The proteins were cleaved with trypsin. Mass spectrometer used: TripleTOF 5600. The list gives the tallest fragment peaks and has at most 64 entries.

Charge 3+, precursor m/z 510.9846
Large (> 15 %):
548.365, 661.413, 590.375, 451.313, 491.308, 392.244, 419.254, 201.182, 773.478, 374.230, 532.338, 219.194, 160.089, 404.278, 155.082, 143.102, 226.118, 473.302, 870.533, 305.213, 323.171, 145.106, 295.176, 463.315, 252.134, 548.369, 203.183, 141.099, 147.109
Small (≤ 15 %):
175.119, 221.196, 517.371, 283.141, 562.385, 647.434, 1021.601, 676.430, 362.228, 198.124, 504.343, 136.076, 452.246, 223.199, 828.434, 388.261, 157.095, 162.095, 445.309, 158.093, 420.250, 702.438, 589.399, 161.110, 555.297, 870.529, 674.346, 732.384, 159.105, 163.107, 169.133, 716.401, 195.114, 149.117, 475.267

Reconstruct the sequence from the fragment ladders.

The neutral mass is 1529.932 Da for the 3+ precursor at m/z 510.9846.

Reading the y ions from the C-terminus, with water plus a proton (19.018) as the start:
y1 451.313: +432.295 = K(+304.21)
y2 548.369: +97.056 = P
y(n) 676.430: +128.061 = a gap, perhaps Q, or A + G
y(n) 773.478: +97.048 = P
y(n) 870.533: +97.055 = P
Gap between the last y ion and the whole peptide (MH+): 660.41 = a gap, not read here

The b-ion series, read from the N-terminus, with a start of 1.007 (one proton):
b1 392.244: +391.237 = S with the terminal +304.21
b2 491.308: +99.064 = V
b3 590.375: +99.067 = V
b4 661.413: +71.038 = A

What the steps support is [iTRAQ8plex]-SVVAPP(128.061 Da)PK[iTRAQ8plex]; they leave the rest open.

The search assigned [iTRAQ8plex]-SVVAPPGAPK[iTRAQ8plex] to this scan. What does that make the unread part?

The gap of 128.061 is GA, calculated 128.059.
The whole peptide comes to 1529.939 Da, against 1529.932 measured.

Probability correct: 0.99
Peaks accounted for: {"y1": 451.313, "y2": 548.369, "y4": 676.430, "y5": 773.478, "y6": 870.533, "b1": 392.244, "b2": 491.308, "b3": 590.375, "b4": 661.413, "b2-H2O": 473.302, "a2": 463.315, "a3": 562.385, "internal PGA": 226.118, "internal PPG": 252.134, "internal APPG": 323.171, "intact tag": 305.213}